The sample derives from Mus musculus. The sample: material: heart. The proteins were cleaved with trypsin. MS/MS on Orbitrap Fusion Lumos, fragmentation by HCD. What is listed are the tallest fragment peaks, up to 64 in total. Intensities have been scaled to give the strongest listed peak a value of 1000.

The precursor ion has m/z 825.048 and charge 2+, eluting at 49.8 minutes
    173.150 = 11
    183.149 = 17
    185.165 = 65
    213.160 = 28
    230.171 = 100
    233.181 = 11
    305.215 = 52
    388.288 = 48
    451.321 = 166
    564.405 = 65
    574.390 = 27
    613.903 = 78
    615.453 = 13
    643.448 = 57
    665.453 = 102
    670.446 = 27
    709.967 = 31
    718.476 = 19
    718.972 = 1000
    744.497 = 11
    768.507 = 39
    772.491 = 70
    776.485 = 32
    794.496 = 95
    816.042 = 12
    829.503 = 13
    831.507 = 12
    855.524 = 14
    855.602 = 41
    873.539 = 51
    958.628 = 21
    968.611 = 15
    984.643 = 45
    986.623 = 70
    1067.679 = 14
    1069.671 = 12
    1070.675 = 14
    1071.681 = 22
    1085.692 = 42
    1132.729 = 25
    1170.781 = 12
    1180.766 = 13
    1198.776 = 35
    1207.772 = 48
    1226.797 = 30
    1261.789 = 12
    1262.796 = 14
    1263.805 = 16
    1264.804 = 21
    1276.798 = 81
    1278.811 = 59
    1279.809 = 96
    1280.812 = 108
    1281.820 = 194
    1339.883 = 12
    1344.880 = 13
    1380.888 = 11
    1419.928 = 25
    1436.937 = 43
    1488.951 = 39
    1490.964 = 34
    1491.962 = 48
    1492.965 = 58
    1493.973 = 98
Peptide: LVPLK(+304.21)ETIK(+304.21) [99%]
Chemical formula: C65[13C]14H139N13[15N]4O19
Calculated mass: 1648.0784 Da
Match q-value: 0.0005
Source protein: ATP synthase F(1) complex catalytic subunit beta, mitochondrial (Atp5f1b, P56480)
Taxon: Mus musculus
Precursor neutral mass: 1648.081 Da
Peak identities: 185.165 (a2), 213.160 (b2), 305.215 (cleaved tag), 451.321 (y1), 564.405 (y2), 613.903 (y5++), 643.448 (internal PLK(+304.21)), 665.453 (y3), 670.446 (y6++), 709.967 (y7-H2O++), 718.972 (y7++), 768.507 (y8++), 772.491 (internal PLK(+304.21)E), 776.485 (y4-H2O), 794.496 (y4), 816.042 (p-H2O++), 855.602 (b5), 873.539 (internal PLK(+304.21)ET), 984.643 (b6), 986.623 (internal PLK(+304.21)ETI), 1067.679 (b7-H2O), 1085.692 (b7), 1170.781 (a8), 1180.766 (b8-H2O), 1198.776 (b8), 1226.797 (y5), 1339.883 (y6), 1436.937 (y7)